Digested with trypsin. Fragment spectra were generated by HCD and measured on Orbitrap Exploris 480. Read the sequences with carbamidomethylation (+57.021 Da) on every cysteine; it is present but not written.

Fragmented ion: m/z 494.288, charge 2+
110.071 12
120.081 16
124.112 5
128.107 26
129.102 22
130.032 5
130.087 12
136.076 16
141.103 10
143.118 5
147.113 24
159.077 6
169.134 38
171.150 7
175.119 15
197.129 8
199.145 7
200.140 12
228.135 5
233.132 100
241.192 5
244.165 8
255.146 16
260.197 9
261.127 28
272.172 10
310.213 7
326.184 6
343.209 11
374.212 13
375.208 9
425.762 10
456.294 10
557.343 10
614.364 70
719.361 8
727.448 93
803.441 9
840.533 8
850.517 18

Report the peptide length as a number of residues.
9 residues.

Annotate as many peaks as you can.
233.132 (a_2), 727.448 (y_7), 614.364 (y_6), 261.127 (b_2), 255.146 (y_2-NH3), 175.119 (y_1), 374.212 (b_3), 343.209 (y_3), 456.294 (y_4), 272.172 (y_2), 557.343 (y_5), 197.129 (b_2-CH4SO), 840.533 (y_8), 310.213 (b_3-CH4SO), 326.184 (y_3-NH3), 159.077 (int(GT))

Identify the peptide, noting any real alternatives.
M[Oxidation]ILGTIAPR, probability 99%

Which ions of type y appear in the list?
y1, y2, y3, y4, y5, y6, y7 and y8.

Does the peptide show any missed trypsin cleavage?
No, none.

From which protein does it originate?
Extended synaptotagmin-2 (A0A8R2R4A1), residues 157 to 165; it is shared, with other genes numbering 2.

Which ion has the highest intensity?
The m/z 233.132 peak is a_2, meaning the first 2 residues (MI), charge 1+, minus CO.